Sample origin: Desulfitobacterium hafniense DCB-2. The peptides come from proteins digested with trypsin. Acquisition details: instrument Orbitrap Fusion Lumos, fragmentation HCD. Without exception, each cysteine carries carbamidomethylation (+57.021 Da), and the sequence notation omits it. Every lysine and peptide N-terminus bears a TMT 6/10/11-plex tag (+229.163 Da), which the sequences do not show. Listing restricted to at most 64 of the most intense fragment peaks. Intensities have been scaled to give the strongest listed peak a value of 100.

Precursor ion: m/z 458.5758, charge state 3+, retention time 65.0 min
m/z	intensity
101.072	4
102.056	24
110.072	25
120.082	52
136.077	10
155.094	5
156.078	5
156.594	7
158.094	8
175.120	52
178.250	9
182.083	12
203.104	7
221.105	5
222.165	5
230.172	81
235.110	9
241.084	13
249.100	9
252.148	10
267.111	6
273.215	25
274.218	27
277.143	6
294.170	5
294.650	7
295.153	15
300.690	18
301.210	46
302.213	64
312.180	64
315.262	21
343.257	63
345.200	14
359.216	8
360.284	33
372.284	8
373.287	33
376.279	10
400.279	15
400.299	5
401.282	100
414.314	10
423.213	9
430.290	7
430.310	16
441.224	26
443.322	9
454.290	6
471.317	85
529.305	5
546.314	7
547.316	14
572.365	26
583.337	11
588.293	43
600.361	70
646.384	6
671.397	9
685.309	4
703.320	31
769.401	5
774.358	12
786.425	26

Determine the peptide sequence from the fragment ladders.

Precursor m/z 458.5758 at 3+ works out to 1372.706 Da neutral mass.

The y ladder begins at 19.018 (water plus a proton) and is read from the C-terminus:
y1 175.120: +156.102 = R
y2 312.180: +137.060 = H
y3 441.224: +129.044 = E
y4 588.293: +147.069 = F
y5 703.320: +115.027 = D
y6 774.358: +71.038 = A
MH+ - last y ion: 599.35 = a stretch that the mass alone does not identify

Reading the b ions from the N-terminus, with a proton (1.007) as the start:
b1 343.257: +342.250 = L/I with the terminal +229.16
b2 471.317: +128.060 = Q
b3 600.361: +129.044 = E
b4 671.397: +71.036 = A
b5 786.425: +115.028 = D

The spectrum is assigned to LQEADFEHR, calculated mass 1372.694 Da. Note that the steps do not separate L from I.

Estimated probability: 0.99
Annotated peaks:
101.072	Q immonium
102.056	E immonium
110.072	H immonium
120.082	F immonium
156.594	y2++
158.094	y1-NH3+
175.120	y1+
230.172	cleaved tag
249.100	int EH-H2O
267.111	int EH
294.170	y2-H2O+
294.650	y4++
295.153	y2-NH3+
312.180	y2+
315.262	a1+
343.257	b1+
423.213	y3-H2O+
441.224	y3+
443.322	a2+
454.290	b2-NH3+
471.317	b2+
572.365	a3+
583.337	b3-NH3+
588.293	y4+
600.361	b3+
671.397	b4+
685.309	y5-H2O+
703.320	y5+
769.401	b5-NH3+
774.358	y6+
786.425	b5+